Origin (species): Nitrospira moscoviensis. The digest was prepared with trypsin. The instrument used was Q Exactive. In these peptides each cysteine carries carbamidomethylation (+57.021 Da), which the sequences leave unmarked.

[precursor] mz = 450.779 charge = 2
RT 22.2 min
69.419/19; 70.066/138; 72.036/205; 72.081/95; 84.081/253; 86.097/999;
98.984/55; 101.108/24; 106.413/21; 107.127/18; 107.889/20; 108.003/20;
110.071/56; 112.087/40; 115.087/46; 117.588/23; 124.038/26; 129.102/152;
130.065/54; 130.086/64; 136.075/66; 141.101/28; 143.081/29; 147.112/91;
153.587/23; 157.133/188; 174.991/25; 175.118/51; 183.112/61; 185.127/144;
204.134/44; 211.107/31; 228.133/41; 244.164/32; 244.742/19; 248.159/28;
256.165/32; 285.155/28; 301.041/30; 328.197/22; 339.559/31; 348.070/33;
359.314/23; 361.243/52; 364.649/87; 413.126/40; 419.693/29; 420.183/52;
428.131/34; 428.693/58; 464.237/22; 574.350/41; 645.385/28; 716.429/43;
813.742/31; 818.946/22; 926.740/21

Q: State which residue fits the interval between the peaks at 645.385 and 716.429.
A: For a gap of 71.044, the match is alanine (A), with residue mass 71.037.

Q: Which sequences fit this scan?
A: LAAAGGVITK (99%)

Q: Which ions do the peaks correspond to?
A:
| m/z | ion |
|---|---|
| 72.08 | imm(V) |
| 84.08 | imm(K-NH3) |
| 86.10 | imm(L/I) |
| 101.11 | imm(K) |
| 115.09 | internal AA-CO |
| 129.10 | y1-H2O |
| 130.09 | y1-NH3 |
| 143.08 | internal AA |
| 147.11 | y1 |
| 157.13 | a2 |
| 185.13 | b2 |
| 248.16 | y2 |
| 256.17 | b3 |
| 285.16 | internal AGGV |
| 361.24 | y3 |
| 574.35 | y6 |
| 645.39 | y7 |
| 716.43 | y8 |